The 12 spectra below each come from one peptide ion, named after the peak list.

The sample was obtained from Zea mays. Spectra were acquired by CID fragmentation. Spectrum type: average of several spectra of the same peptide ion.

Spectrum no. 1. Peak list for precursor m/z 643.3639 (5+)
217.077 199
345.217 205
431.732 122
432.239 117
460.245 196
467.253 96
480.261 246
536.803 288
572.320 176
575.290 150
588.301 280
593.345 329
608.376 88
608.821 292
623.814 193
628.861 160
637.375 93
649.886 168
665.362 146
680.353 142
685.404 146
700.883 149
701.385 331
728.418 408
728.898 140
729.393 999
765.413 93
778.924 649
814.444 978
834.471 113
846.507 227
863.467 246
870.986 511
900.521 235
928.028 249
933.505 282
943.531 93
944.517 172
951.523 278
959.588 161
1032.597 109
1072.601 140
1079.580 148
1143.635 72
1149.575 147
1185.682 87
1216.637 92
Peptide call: SEAPEPTRPAIPILLAVGAIHQHLIQN[Deamidated]GLR
P(correct): 98%
Modifications: deamidation on N27
Molecular formula: C144H238N42O41
Matched intensity: 62%
Protein: Ferredoxin-dependent glutamate synthase, chloroplastic (GLSF, P23225)
Order not shown by the fragments: S1-E2, A3-P4, P6-I11, H23-L24, G28-R30
Ions assigned:
729.393 → y13++
814.444 → y15++
778.924 → y14++
870.986 → y16++
701.385 → y6+
608.821 → y10++
933.505 → b19-H2O++
588.301 → y5+
951.523 → y8+
900.521 → y25+++
345.217 → y3+
217.077 → b2+
460.245 → y4+
623.814 → b12++
575.290 → b11++
700.883 → y12++
1079.580 → y9+
1149.575 → b11+
665.362 → y11++
680.353 → b13++
1032.597 → y19++
943.531 → y26+++
1216.637 → y10+

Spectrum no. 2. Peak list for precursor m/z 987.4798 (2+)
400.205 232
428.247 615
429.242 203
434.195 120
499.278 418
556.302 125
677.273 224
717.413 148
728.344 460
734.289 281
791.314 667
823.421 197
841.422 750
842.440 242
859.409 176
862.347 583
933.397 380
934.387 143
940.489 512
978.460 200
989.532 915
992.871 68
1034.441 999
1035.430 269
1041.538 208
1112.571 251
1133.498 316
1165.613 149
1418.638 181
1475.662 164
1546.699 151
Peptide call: SAVVAAGGDLVTAAGGGGEGSDR
P(correct): 99%
Modifications: none
Molecular formula: C79H132N26O33
Matched intensity: 83%
Order not shown by the fragments: S1-A5, G8-D9, G17-E19, G20-R23
Ions assigned:
1034.441 → y12+
841.422 → b10+
791.314 → y9+
428.247 → b5+
862.347 → y10+
940.489 → b11+
728.344 → b9+
499.278 → b6+
933.397 → y11+
1133.498 → y13+
734.289 → y8+
1035.430 → y12+ iso1
1112.571 → b13+
842.440 → b10+ iso1
677.273 → y7+
1041.538 → b12+
978.460 → p-H2O++
823.421 → b10-H2O+
1418.638 → y16+
1475.662 → y17+
1546.699 → y18+
1165.613 → b14-H2O+
934.387 → y11+ iso1
556.302 → b7+
434.195 → y4+

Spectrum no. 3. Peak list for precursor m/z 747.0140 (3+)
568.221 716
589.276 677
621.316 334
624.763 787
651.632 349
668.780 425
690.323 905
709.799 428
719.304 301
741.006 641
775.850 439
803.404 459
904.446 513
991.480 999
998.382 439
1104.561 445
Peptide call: TGEGHDSWQHLSTLTGYHGR
P(correct): 90%
Modifications: none
Molecular formula: C96H139N31O32
Matched intensity: 83%
Order not shown by the fragments: T1-Q9, G16-R20
Ions assigned:
991.480 → y9+
690.323 → y6+
624.763 → b11++
568.221 → b10++
589.276 → y5+
741.006 → p-H2O+++
904.446 → y8+
803.404 → y7+
1104.561 → y10+
998.382 → b9+
709.799 → b13-H2O++
621.316 → y11++

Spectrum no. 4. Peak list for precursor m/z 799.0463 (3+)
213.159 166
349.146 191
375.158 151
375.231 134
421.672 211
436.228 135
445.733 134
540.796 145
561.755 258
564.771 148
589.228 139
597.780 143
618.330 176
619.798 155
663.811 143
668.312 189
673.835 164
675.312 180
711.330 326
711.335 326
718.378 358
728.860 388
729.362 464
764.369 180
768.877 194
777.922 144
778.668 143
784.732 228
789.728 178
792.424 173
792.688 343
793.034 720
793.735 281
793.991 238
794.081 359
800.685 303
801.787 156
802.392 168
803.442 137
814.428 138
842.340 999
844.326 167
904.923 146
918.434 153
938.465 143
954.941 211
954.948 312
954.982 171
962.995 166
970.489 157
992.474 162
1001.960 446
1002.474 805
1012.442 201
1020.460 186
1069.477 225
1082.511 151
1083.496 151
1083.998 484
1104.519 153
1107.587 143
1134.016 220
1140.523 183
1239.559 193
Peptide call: QTYPGMLDHLVAGGLPYGMSC[Carbamidomethyl]K
P(correct): 90%
Modifications: carbamidomethylation on C21
Molecular formula: C105H163N27O31S3
Matched intensity: 37%
Order not shown by the fragments: P4-L10, G14-L15, P16-K22
Ions assigned:
842.340 → y7+
1002.474 → y19++ iso1
793.034 → p-H2O+++
1001.960 → y19++
561.755 → y11-H2O++
1069.477 → y10+
1134.016 → y21++
421.672 → y7++
1012.442 → y9+
768.877 → b15-NH3++
1239.559 → y12+
668.312 → y13-NH3++
1140.523 → y11+
992.474 → b19-H2O++
619.798 → b11-NH3++
375.158 → b3-H2O+
1083.496 → y20++
663.811 → b12++

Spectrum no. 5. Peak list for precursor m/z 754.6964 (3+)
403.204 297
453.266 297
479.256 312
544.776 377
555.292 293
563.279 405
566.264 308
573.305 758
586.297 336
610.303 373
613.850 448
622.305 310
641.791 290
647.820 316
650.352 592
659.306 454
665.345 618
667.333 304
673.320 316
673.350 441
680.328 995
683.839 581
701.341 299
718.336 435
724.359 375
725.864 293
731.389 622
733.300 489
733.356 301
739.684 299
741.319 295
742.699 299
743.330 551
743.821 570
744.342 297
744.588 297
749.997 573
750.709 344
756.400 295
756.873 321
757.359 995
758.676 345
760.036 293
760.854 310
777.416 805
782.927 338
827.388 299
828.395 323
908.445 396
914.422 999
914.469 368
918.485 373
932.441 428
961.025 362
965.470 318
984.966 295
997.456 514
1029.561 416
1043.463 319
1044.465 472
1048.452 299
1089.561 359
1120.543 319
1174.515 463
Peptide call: TKFEASLPDVMESFNDLYR
P(correct): 90%
Modifications: none
Molecular formula: C101H152N24O33S
Matched intensity: 25%
Order not shown by the fragments: T1-L7, P8-V10, N15-Y18
Ions assigned:
914.422 → y7+
680.328 → y5+
777.416 → b7+
743.821 → y12++ iso1
743.330 → y12++
1044.465 → b18++
1174.515 → y9+
718.336 → b13++
544.776 → b10++
610.303 → b11++
1043.463 → y8+
827.388 → y6+

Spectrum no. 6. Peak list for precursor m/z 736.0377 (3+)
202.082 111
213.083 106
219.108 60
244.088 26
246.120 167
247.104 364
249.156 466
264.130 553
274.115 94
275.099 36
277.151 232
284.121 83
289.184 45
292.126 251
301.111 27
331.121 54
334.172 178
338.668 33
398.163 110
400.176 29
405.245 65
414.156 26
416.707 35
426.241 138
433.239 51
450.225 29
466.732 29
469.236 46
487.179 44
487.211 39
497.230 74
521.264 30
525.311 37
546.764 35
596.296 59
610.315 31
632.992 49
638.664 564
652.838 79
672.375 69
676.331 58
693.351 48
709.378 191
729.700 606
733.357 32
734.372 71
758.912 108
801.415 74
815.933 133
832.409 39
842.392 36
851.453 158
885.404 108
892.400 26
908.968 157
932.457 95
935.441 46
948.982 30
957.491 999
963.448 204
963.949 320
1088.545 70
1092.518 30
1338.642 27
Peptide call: Q[Deamidated]YPDANVLLVTVTDEESRR
P(correct): 99%
Modifications: deamidation on Q1
Molecular formula: C94H152N26O35
Matched intensity: 38%
Protein: Polyamine oxidase 1 (MPAO1, O64411)
Order not shown by the fragments: Q1-Y2, T11-V12, T13-D14, E15-R19
Ions assigned:
957.491 → y17++
638.664 → y17+++
709.378 → y12++
851.453 → y15++
908.968 → y16++
815.933 → y14++
398.163 → internal PDAN
758.912 → y13++
284.121 → internal PDA
652.838 → y11++
497.230 → internal PDANV
596.296 → y10++
676.331 → y5+
487.179 → b4-H2O+
275.099 → b2-H2O+
546.764 → y9++
338.668 → y5++
610.315 → internal PDANVL
1092.518 → y9+
948.982 → y17-NH3++
400.176 → internal DANV
301.111 → internal DAN
892.400 → y7+

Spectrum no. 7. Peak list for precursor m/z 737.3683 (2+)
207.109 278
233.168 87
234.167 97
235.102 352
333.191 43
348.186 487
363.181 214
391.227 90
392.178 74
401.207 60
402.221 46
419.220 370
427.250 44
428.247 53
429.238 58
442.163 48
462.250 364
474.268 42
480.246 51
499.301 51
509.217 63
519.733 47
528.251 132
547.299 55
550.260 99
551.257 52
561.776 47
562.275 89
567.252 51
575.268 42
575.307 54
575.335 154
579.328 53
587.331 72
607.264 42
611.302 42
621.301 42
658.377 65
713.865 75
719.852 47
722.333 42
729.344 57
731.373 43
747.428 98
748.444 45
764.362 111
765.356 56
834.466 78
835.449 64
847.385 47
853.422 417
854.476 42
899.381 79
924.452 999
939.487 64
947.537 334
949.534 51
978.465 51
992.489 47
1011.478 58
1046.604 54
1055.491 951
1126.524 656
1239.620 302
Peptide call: SFLAMADYLVTDK
P(correct): 99%
Modifications: none
Molecular formula: C67H104N14O21S
Matched intensity: 70%
Order not shown by the fragments: S1-F2, D7-Y8, T11-K13
Ions assigned:
924.452 → y8+
1055.491 → y9+
1126.524 → y10+
348.186 → b3+
853.422 → y7+
419.220 → b4+
462.250 → y4+
235.102 → b2+
1239.620 → y11+
207.109 → a2+
363.181 → y3+
575.335 → y5+
528.251 → y9++
550.260 → b5+
391.227 → a4+
899.381 → b8+
392.178 → internal DYL
401.207 → b4-H2O+
551.257 → b5+ iso1
519.733 → y9-NH3++
611.302 → y11-H2O++
621.301 → b6+

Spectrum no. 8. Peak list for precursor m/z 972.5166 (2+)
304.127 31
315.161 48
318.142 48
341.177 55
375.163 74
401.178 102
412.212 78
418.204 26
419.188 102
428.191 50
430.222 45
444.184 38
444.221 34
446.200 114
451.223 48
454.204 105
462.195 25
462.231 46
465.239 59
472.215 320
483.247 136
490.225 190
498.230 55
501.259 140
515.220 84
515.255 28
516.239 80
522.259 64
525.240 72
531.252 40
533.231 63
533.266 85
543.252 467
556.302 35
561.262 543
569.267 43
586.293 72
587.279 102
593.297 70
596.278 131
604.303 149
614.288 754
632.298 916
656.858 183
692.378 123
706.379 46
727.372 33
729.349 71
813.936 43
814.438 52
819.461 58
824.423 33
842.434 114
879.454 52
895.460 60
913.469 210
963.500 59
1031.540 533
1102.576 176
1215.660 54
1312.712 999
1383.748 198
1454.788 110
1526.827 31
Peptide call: SVMTAAAPLAPDLLAAFER
P(correct): 99%
Modifications: none
Molecular formula: C87H142N22O26S
Matched intensity: 80%
Order not shown by the fragments: S1-V2, P11-D12, F17-R19
Ions assigned:
1312.712 → y12+
632.298 → b7+
614.288 → b7-H2O+
561.262 → b6+
1031.540 → y9+
543.252 → b6-H2O+
472.215 → b5-H2O+
913.469 → b10+
1383.748 → y13+
490.225 → b5+
656.858 → y12++
1102.576 → y10+
604.303 → a7+
692.378 → y13++
842.434 → b9+
1454.788 → y14+
419.188 → b4+
401.178 → b4-H2O+
533.266 → a6+
375.163 → internal MTAA
729.349 → b8+
593.297 → y5+
522.259 → y4+
895.460 → b10-H2O+
963.500 → p-H2O++
819.461 → y7+
1215.660 → y11+
814.438 → a9+
879.454 → y17++
451.223 → y3+
318.142 → b3+
315.161 → internal TAAA
462.231 → a5+
706.379 → y6+
813.936 → y16++
824.423 → b9-H2O+
304.127 → internal MTA

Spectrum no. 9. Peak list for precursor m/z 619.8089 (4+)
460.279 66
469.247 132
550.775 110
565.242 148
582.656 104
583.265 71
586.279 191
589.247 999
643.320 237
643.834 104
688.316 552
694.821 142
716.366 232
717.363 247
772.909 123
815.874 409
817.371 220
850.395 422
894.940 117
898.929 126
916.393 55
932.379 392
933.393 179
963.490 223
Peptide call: RESTDVEDLFLAHISGMDTLAR
P(correct): 90%
Modifications: none
Molecular formula: C105H170N30O37S
Matched intensity: 71%
Order not shown by the fragments: R1-D5, F10-L11, S15-D18, T19-R22
Ions assigned:
589.247 → b5+
688.316 → b6+
850.395 → y8+
932.379 → b8+
716.366 → y13++
963.490 → y9+
817.371 → b7+
586.279 → y11++
933.393 → b8+ iso1
469.247 → internal FLAH
772.909 → y14++
894.940 → y16++
550.775 → y10++
460.279 → y4+

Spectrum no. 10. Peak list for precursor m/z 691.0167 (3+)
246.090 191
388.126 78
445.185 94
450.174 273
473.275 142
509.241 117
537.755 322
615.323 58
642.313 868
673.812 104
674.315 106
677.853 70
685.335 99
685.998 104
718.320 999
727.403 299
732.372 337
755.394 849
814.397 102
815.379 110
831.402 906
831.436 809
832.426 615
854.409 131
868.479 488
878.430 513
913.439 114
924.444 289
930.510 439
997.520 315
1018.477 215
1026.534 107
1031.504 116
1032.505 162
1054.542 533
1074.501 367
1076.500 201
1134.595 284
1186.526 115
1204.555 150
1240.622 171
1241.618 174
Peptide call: RQEVEIIEGWIDQYHR
P(correct): 90%
Modifications: none
Molecular formula: C92H139N27O28
Matched intensity: 53%
Order not shown by the fragments: R1-E5, D12-R16
Ions assigned:
718.320 → y5+
831.402 → y6+
642.313 → b5+
755.394 → b6+
1054.542 → b9+
868.479 → b7+
1074.501 → y8+
537.755 → y8++
997.520 → b8+
727.403 → a6+
1241.618 → b10+ iso1
1240.622 → b10+
509.241 → y7++
1026.534 → a9+
685.335 → p-NH3+++

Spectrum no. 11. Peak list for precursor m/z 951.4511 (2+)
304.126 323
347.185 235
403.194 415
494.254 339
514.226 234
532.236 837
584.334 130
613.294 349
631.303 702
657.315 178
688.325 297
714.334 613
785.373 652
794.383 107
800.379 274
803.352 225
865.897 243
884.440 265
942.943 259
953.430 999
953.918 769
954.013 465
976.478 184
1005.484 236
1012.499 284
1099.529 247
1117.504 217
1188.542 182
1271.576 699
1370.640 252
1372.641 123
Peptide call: TAMVEVGDSQVAGYFAEK
P(correct): 99%
Modifications: none
Molecular formula: C83H128N20O29S
Matched intensity: 67%
Order not shown by the fragments: T1-M3, A16-K18
Ions assigned:
532.236 → b5+
631.303 → b6+
1271.576 → y12+
785.373 → y7+
714.334 → y6+
403.194 → b4+
613.294 → b6-H2O+
494.254 → y4+
304.126 → b3+
688.325 → b7+
1012.499 → y9+
884.440 → y8+
1370.640 → y13+
1099.529 → y10+
347.185 → y3+
514.226 → b5-H2O+
803.352 → b8+
1117.504 → b11+
1188.542 → b12+
657.315 → y5+

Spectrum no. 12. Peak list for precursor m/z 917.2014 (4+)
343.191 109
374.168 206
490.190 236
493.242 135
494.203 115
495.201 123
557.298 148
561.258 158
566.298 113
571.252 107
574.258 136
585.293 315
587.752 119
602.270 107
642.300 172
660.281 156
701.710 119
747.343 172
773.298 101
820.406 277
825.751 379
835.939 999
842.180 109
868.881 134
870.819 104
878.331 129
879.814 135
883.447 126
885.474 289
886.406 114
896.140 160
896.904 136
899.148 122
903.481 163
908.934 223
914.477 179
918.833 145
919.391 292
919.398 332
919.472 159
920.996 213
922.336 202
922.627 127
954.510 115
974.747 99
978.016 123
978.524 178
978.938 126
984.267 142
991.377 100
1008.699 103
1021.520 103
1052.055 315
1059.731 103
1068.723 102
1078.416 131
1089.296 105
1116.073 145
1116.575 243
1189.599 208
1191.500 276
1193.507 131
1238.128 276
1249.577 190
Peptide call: TLC[Carbamidomethyl]DVANSC[Carbamidomethyl]GLPFEFNAVPAASHEVELQHLAIR
P(correct): 90%
Modifications: carbamidomethylation on C3 and carbamidomethylation on C9
Molecular formula: C160H249N45O50S2
Matched intensity: 35%
Order not shown by the fragments: T1-D4, V5-G10, E14-F15, P19-R33
Ions assigned:
835.939 → y15++
825.751 → y22+++
885.474 → y16++
1191.500 → b11+
1238.128 → y22++
1116.575 → y20++ iso1
490.190 → b4+
920.996 → y17++
1189.599 → y21++
374.168 → internal PFE
978.524 → y18++ iso1
1116.073 → y20++
1078.416 → b10+
978.016 → y18++
571.252 → b5-H2O+